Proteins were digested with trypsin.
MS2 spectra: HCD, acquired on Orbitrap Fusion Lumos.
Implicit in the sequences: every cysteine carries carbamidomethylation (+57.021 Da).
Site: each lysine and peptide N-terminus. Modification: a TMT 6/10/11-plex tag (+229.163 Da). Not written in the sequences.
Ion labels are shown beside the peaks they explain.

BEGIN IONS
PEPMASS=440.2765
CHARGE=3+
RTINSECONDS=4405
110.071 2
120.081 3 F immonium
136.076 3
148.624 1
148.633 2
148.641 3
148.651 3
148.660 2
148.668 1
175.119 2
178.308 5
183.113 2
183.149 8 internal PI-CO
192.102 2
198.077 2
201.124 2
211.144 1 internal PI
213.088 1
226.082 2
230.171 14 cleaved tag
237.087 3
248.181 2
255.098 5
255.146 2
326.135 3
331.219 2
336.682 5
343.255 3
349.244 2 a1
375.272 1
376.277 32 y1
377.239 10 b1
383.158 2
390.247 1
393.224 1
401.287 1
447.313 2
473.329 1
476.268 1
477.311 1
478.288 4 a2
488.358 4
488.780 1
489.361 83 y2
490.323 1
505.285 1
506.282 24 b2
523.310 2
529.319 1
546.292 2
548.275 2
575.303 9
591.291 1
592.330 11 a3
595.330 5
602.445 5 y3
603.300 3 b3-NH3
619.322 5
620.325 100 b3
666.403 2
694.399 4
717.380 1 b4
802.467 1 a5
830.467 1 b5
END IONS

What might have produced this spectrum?
FENPILK (very strong)